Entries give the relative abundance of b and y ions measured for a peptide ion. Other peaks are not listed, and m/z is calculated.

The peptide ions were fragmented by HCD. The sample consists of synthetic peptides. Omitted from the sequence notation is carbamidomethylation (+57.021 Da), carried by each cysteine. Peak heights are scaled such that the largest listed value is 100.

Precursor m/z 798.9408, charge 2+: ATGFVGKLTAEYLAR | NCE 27
(173.09;7) b2
(175.12;11) y1
(230.11;6) b3
(246.16;6) y2
(359.24;5) y3
(377.18;47) b4
(476.25;24) b5
(522.30;19) y4
(532.81;6) y9++
(533.27;6) b6
(561.32;24) y10++
(610.85;29) y11++
(651.35;11) y5
(661.37;11) b7
(684.39;17) y12++
(712.90;47) y13++
(722.38;22) y6
(763.42;23) y14++
(774.45;26) b8
(823.43;64) y7
(875.50;7) b9
(936.51;73) y8
(946.54;3) b10
(1064.61;21) y9
(1075.58;5) b11
(1121.63;100) y10
(1220.70;31) y11
(1238.64;2) b12
(1351.73;1) b13
(1422.76;2) b14
(1424.79;5) y13

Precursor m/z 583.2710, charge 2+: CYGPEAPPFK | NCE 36
(147.11;9) y1
(294.18;9) y2
(324.10;10) b2
(381.12;15) b3
(391.23;17) y3
(393.21;7) y7++
(488.29;100) y4
(559.32;18) y5
(688.37;5) y6
(785.42;13) y7
(842.44;29) y8
(1005.50;1) y9

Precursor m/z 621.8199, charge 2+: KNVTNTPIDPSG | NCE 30
(163.07;6) y2
(243.15;2) b2
(260.12;100) y3
(342.21;6) b3
(375.15;23) y4
(378.21;1) b7++
(443.26;5) b4
(492.26;2) b9++
(540.79;2) b10++
(557.30;5) b5
(585.29;15) y6
(658.35;23) b6
(686.34;3) y7
(868.49;17) b8
(983.52;52) b9

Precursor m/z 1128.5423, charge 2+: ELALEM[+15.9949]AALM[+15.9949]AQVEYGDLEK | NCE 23
(147.11;16) y1
(243.13;4) b2
(276.16;19) y2
(314.17;18) b3
(389.24;25) y3
(427.26;16) b4
(504.27;14) y4
(556.30;24) b5
(561.29;75) y5
(703.33;27) b6
(724.35;76) y6
(774.37;49) b7
(845.41;66) b8
(850.90;11) y15++
(853.39;100) y7
(915.42;29) y16++
(952.46;57) y8
(958.49;55) b9
(971.96;48) y17++
(1007.48;39) y18++
(1080.52;49) y9
(1105.53;53) b10
(1151.56;98) y10
(1176.56;32) b11
(1298.59;86) y11
(1304.62;24) b12
(1403.69;30) b13
(1411.68;61) y12
(1482.71;45) y13
(1532.73;15) b14
(1553.75;20) y14
(1695.80;6) b15
(1700.79;12) y15

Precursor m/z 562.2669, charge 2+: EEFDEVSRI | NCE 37
(132.10;2) y1
(259.09;29) b2
(288.20;12) y2
(375.24;62) y3
(474.30;71) y4
(603.35;91) y5
(718.37;100) y6
(865.44;68) y7
(994.48;5) y8